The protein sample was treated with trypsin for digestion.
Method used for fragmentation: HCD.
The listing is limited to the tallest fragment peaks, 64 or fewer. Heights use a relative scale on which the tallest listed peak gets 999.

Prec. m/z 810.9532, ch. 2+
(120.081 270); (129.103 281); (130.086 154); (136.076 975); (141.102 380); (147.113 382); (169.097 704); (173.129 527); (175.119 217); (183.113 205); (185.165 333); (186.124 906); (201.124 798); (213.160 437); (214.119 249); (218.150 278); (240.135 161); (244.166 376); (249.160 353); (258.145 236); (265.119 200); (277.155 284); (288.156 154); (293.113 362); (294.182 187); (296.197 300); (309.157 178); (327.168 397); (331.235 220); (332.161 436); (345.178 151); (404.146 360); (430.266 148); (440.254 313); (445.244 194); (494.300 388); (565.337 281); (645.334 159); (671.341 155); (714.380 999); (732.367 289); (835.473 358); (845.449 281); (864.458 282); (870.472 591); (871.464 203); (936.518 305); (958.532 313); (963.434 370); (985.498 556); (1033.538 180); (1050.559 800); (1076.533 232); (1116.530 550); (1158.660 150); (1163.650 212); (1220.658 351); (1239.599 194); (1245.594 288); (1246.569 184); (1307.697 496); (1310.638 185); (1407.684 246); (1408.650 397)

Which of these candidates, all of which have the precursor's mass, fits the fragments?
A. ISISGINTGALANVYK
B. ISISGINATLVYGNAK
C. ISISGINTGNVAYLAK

C. Matches (b and y ions) = 8 for A, 8 for B and 12 for C.

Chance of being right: 99%
Peaks accounted for: imm Y (136.08), y10+ (1050.56), b2+ (201.12), a2+ (173.13), y13+ (1307.70), y4+ (494.30), y1+ (147.11), y8+ (835.47), y12+ (1220.66), b5-H2O+ (440.25), y9+ (936.52), b3-H2O+ (296.20), y5+ (565.34), y1-H2O+ (129.10), y2+ (218.15), int. ISG (258.15), y3+ (331.24), y11+ (1163.65), b2-H2O+ (183.11), y10-NH3+ (1033.54), int. ISG-H2O (240.14), int. SIS (288.16), y1-NH3+ (130.09), int. SISG (345.18)
Apparently also in the isolation window: LYANSILLSGNEIGR [z=2] - y1+ (175.12), b2+ (277.16), y6+ (645.33), y7+ (732.37), y8+ (845.45), y9+ (958.53)